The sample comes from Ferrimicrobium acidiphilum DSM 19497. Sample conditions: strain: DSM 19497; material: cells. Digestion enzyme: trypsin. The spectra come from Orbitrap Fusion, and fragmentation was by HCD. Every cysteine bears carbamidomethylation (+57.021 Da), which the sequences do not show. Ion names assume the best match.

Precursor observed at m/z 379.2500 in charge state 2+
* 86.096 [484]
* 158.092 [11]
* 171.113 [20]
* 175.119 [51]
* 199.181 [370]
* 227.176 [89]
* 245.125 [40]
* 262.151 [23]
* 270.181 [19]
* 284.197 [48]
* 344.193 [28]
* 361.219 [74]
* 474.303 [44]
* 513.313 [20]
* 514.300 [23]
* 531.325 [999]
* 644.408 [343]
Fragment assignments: 175.119 is y1+ +R | 262.151 is y2+ +S | 361.219 is y3+ +V | 474.303 is y4+ +L | 531.325 is y5+ +G | 644.408 is y6+ +L | 227.176 is b2+ +IL | 284.197 is b3+ +G | 158.092 is y1-NH3+ | 245.125 is y2-NH3+ | 344.193 is y3-NH3+ | 513.313 is y5-H2O+ | 514.300 is y5-NH3+ | 199.181 is a2+ | 171.113 is internal LG | 270.181 is internal GLV | 86.096 is L/I immonium
Assignment: ILGLVSR
Probability correct: 99%
Competing matches: -
Elemental formula: C34H64N10O9 | Calculated mass: 756.4858 Da | Error: -0.4 ppm | Bonds covered: 6 of 6 | Source protein: Gamma-aminobutyraldehyde dehydrogenase (prr, A0A0D8FY51) | Protein's organism: Ferrimicrobium acidiphilum | Measured neutral mass: 756.485 Da | Order taken from the database: none